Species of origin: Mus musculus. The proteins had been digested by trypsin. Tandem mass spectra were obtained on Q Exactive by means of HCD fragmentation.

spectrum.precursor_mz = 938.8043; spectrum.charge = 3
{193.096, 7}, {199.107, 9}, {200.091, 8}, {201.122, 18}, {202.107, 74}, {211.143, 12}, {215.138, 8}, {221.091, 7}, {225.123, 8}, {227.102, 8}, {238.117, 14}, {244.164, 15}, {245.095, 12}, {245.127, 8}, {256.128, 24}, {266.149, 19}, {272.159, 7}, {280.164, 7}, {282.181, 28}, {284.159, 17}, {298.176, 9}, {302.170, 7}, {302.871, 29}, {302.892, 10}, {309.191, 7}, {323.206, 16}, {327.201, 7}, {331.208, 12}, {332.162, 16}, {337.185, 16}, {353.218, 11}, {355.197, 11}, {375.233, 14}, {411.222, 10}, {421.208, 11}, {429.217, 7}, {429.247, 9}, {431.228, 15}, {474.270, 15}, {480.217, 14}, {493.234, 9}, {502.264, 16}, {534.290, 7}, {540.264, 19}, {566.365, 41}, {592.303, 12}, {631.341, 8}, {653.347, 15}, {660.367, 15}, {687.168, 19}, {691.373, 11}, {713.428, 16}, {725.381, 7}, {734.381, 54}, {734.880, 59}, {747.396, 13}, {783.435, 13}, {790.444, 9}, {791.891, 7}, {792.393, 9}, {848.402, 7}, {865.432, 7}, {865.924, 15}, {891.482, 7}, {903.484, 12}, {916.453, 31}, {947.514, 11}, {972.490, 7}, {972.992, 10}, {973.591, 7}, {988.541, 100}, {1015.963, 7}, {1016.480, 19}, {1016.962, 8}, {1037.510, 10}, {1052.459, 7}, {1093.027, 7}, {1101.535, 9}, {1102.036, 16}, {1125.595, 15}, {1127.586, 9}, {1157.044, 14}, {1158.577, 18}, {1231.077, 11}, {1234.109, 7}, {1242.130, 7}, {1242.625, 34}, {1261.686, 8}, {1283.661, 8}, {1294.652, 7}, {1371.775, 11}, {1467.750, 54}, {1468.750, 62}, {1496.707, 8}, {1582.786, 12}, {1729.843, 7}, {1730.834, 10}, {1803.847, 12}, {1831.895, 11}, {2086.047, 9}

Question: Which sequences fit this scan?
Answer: ALM[Oxidation]PALEELTFDPSSAHPSLVVSSSGR
P(correct): 0.99

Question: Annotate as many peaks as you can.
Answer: y5-H2O 2+ at 238.117, internal PSL-H2O at 280.164, internal PAL at 282.181, internal PSL at 298.176, b3 at 332.162, y7-H2O 2+ at 337.185, internal PALE at 411.222, b4 at 429.217, internal PSSAH at 480.217, y5 at 493.234, internal PALEE at 540.264, y6 at 592.303, internal PALEEL at 653.347, y7 at 691.373, y15-H2O 2+ at 725.381, y15 2+ at 734.381, y15 2+ 13C at 734.880, y16 2+ at 791.891, y16 2+ 13C at 792.393, y17 2+ at 865.432, y9 at 891.482, y19 2+ at 972.490, y19 2+ 13C at 972.992, y10 at 988.541, y21-NH3 2+ at 1093.027, y21 2+ at 1101.535, y21 2+ 13C at 1102.036, y11 at 1125.595, y24 2+ at 1242.130, y13 at 1283.661, y15 at 1467.750, y15 13C at 1468.750, y16 at 1582.786, y17 at 1729.843, y17 13C at 1730.834

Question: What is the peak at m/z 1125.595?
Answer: For m/z 1125.595, the assignment is y11: the last 11 residues (HPSLVVSSSGR), charge 1+.